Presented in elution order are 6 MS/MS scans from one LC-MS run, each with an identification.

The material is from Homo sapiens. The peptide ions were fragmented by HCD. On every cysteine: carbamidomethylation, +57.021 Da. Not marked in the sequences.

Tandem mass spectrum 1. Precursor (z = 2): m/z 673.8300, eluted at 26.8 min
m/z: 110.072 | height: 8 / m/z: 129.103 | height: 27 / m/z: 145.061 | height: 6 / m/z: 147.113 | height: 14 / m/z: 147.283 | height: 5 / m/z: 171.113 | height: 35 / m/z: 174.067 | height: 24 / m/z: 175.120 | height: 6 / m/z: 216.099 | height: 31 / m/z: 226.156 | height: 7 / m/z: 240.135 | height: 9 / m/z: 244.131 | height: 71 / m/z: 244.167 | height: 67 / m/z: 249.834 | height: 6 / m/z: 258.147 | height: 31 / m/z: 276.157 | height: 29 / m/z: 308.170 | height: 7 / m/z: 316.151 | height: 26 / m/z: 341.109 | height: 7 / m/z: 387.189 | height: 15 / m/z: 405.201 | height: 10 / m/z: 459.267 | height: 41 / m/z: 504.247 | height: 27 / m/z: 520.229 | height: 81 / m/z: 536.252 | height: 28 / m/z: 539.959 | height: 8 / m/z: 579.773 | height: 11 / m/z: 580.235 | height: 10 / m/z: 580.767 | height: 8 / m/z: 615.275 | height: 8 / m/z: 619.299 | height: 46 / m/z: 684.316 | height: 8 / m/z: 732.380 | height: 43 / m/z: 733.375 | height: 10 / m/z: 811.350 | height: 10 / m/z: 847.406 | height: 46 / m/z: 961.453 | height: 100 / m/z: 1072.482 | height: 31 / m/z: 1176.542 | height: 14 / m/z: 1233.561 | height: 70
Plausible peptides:
  IGSQNDLVDEEK 0.99
Assignments:
129.10: y1-H2O
145.06: internal-GS
147.11: y1
171.11: b2
216.10: internal-SQ
240.14: b3-H2O
258.15: b3
276.16: y2
387.19: y3-H2O
405.20: y3
520.23: y4
536.25: y9-H2O++
579.77: y10-H2O++
615.28: b6
619.30: y5
732.38: y6
847.41: y7
961.45: y8
1072.48: y9-NH3
1176.54: y10
1233.56: y11

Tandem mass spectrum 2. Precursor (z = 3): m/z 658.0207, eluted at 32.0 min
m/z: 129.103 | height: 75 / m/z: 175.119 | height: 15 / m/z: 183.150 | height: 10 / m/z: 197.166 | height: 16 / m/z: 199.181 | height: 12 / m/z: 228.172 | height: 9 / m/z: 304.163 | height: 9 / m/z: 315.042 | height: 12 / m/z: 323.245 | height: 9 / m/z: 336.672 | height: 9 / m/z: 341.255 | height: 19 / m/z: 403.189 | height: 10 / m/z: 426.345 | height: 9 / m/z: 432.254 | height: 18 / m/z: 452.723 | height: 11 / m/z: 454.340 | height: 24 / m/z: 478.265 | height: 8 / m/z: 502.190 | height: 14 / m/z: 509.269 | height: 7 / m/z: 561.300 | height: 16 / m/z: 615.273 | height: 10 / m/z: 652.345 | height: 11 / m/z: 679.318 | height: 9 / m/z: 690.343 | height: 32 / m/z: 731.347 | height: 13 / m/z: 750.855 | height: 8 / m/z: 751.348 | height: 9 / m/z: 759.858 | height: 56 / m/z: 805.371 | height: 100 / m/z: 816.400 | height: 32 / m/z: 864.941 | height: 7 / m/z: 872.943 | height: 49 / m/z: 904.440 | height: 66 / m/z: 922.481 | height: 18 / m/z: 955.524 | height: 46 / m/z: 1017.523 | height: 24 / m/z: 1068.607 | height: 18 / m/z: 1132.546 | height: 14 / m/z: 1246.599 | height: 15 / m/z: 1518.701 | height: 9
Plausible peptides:
  KVLIGSQNDLVDEEKER 0.99
Assignments:
175.12: y1
228.17: b2
304.16: y2
323.25: b3-H2O
336.67: y5-H2O++
341.26: b3
403.19: y6++
426.35: a4
432.25: y3
452.72: y7++
454.34: b4
478.27: b9++
509.27: y8++
561.30: y4
652.35: precursor-NH3+++
679.32: y11-NH3++
690.34: y5
731.35: y12++
750.86: y13-H2O++
751.35: y13-NH3++
759.86: y13++
805.37: y6
816.40: y14++
872.94: y15++
904.44: y7
922.48: y16++
955.52: b9
1017.52: y8
1068.61: b10
1132.55: y9
1246.60: y10
1518.70: y13

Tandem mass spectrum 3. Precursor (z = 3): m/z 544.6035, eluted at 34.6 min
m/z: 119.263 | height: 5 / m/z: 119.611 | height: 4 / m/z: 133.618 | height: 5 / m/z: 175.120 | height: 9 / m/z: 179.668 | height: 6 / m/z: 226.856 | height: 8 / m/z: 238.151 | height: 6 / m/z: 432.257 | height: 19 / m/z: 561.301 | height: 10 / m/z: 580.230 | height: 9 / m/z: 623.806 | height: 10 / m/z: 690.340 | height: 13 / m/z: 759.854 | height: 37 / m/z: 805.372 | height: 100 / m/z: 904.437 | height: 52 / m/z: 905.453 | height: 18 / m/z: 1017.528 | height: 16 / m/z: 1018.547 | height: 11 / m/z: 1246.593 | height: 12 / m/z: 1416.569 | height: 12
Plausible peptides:
  IGSQNDLVDEEKER 0.99
Assignments:
175.12: y1
432.26: y3
561.30: y4
623.81: y10++
690.34: y5
759.85: y13++
805.37: y6
904.44: y7
1017.53: y8
1246.59: y10

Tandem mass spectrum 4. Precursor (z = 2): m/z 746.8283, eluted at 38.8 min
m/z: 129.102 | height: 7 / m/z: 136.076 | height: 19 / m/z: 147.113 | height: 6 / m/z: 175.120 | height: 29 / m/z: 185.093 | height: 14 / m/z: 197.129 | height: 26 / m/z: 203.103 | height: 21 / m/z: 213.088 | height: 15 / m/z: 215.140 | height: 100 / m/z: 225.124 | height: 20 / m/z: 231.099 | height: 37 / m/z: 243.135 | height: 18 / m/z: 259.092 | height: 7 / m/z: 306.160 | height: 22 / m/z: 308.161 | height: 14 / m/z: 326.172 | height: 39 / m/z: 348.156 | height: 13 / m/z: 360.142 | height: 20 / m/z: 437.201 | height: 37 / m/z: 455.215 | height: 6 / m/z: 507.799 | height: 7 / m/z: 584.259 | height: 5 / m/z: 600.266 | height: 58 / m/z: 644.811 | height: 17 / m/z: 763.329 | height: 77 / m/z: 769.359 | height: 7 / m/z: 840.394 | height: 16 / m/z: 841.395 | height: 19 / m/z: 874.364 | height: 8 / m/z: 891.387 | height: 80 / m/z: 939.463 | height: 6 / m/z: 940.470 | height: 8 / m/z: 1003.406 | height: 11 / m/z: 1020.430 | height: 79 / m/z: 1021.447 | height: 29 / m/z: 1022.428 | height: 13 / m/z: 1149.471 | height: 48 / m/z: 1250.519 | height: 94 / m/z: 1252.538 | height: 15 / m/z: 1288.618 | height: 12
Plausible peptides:
  EITEEQYYMMR 0.99
Assignments:
136.08: imm. Y
175.12: y1
203.10: internal-TE-CO
213.09: internal-TE-H2O
215.14: a2
225.12: b2-H2O
231.10: internal-TE
243.14: b2
259.09: internal-EE
306.16: y2
326.17: b3-H2O
360.14: internal-TEE
437.20: y3
455.22: b4-H2O
584.26: b5-H2O
600.27: y4
763.33: y5
874.36: y6-NH3
891.39: y6
1003.41: y7-NH3
1020.43: y7
1149.47: y8
1250.52: y9

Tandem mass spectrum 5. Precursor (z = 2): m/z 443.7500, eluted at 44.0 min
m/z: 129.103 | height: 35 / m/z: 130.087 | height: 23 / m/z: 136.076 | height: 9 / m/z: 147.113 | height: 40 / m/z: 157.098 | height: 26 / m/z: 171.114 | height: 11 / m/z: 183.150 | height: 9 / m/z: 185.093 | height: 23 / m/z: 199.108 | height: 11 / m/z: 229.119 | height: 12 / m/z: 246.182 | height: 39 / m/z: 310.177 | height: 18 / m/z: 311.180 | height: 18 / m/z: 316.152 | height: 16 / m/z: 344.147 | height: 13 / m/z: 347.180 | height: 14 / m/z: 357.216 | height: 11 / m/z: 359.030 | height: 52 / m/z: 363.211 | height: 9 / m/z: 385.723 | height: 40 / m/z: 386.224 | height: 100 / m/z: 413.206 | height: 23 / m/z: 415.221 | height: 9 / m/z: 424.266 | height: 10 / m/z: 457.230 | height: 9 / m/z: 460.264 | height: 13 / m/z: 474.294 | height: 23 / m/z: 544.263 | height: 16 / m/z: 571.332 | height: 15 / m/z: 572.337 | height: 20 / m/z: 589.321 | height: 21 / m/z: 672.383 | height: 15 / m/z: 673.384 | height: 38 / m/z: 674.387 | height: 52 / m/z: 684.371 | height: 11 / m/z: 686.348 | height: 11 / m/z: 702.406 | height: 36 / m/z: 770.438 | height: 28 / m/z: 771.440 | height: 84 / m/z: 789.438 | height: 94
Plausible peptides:
  PSLDVEVK 0.99
Assignments:
129.10: y1-H2O
130.09: y1-NH3
147.11: y1
157.10: a2
185.09: b2
229.12: internal-LD
246.18: y2
316.15: internal-SLD
344.15: internal-DVE
357.22: y3-H2O
413.21: b4
415.22: internal-SLDV
457.23: internal-LDVE
474.29: y4
589.32: y5
702.41: y6
789.44: y7

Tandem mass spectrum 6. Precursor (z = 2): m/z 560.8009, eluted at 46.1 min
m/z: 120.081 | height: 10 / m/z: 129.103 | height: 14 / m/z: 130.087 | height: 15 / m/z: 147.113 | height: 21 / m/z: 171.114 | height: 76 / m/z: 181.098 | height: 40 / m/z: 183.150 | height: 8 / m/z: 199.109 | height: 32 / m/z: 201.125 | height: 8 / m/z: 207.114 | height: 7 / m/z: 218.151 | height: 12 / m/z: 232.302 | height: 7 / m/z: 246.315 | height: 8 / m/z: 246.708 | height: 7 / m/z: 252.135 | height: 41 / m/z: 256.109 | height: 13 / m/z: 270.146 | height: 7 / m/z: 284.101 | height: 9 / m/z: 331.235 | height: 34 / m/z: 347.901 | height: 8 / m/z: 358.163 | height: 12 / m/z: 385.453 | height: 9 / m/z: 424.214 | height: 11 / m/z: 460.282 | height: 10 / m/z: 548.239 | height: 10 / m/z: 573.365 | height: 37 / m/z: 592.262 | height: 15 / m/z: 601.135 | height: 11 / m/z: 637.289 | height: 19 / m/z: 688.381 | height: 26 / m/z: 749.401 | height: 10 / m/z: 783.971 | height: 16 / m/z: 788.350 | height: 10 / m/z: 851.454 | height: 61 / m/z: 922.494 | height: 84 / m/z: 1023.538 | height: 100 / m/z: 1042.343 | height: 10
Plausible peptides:
  PTAYDLEIAK 0.99
Assignments:
129.10: y1-H2O
130.09: y1-NH3
147.11: y1
171.11: a2
181.10: b2-H2O
199.11: b2
201.13: y2-NH3
218.15: y2
252.14: b3-H2O
270.15: b3
331.24: y3
358.16: internal-DLE
460.28: y4
548.24: b5
573.37: y5
688.38: y6
851.45: y7
922.49: y8
1023.54: y9